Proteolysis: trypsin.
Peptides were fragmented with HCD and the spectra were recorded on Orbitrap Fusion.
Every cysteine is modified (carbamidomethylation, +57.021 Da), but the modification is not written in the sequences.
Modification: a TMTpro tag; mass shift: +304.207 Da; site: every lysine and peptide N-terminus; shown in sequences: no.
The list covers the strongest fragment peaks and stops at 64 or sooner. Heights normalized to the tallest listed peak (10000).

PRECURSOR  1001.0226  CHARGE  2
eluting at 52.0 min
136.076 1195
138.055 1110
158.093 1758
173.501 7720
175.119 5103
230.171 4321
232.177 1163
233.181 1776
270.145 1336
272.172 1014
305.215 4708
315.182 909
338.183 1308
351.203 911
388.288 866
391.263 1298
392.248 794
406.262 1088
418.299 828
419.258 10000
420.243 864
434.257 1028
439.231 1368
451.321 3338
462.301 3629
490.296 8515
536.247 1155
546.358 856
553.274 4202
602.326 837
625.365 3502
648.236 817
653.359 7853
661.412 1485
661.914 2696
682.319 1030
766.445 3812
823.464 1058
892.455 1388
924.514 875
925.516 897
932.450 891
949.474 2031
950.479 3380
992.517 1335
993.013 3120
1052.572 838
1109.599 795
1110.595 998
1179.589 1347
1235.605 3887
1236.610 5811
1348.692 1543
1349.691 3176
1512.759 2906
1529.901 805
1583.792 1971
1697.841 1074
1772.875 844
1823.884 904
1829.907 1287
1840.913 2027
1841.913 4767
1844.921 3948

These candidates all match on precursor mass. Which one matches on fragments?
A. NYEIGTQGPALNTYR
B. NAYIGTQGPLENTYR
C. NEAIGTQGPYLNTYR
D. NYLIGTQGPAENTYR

Answer B: NAYIGTQGPLENTYR. How many b and y ions does each candidate match? 6 for A, 17 for B, 5 for C and 6 for D.

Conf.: 99%
Ions assigned: 136.076 immonium Y, 158.093 y1-NH3, 175.119 y1, 305.215 cleaved tag, 338.183 y2, 391.263 a1, 419.258 b1, 439.231 y3, 462.301 a2, 490.296 b2, 536.247 y4-NH3, 553.274 y4, 625.365 a3, 653.359 b3, 682.319 y5, 766.445 b4, 823.464 b5, 892.455 y7, 924.514 b6, 925.516 b6 iso1, 932.450 y8-NH3, 949.474 y8, 992.517 precursor-NH3 2+, 993.013 precursor-NH3 2+ iso1, 1052.572 b7, 1109.599 b8, 1110.595 b8 iso1, 1235.605 y11, 1236.610 y11 iso1, 1348.692 y12